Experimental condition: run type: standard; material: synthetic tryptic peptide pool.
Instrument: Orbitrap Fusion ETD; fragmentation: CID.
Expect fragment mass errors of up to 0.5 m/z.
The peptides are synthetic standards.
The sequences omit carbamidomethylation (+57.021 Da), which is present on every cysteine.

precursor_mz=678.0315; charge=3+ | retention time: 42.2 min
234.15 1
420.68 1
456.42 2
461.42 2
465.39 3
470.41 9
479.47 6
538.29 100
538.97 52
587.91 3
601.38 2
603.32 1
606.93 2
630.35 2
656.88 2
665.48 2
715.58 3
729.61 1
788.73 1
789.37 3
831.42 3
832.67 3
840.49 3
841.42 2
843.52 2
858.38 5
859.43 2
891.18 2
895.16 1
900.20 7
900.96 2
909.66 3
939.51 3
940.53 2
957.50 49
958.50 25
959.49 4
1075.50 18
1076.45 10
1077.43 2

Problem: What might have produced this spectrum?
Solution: VDLKFPASVPM[+15.9949]GAQDLISK
Est. probability: 0.99

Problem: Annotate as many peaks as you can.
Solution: y2 at 234.15 | y8 at 831.42 | y10 at 1075.50 | y10++ at 538.29 | y11++ at 587.91 | y14++ at 715.58 | y15++ at 789.37 | y17++ at 909.66 | y17+++ at 606.93 | b4 at 456.42 | b5 at 603.32 | b8 at 858.38 | b9 at 957.50 | b9++ at 479.47 | b13++ at 665.48 | b17++ at 900.20 | b8-H2O at 840.49 | b9-H2O at 939.51 | b9-H2O++ at 470.41 | b8-H2O iso1 at 841.42 | b8 iso1 at 859.43 | b9 iso1 at 958.50 | y10 iso1 at 1076.45

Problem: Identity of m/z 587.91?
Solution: m/z 587.91: y11++, the last 11 residues (VPMGAQDLISK), charge 2+.

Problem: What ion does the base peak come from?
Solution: Ion: y10++. m/z: 538.29. Corresponds to the last 10 residues (PMGAQDLISK), charge 2+.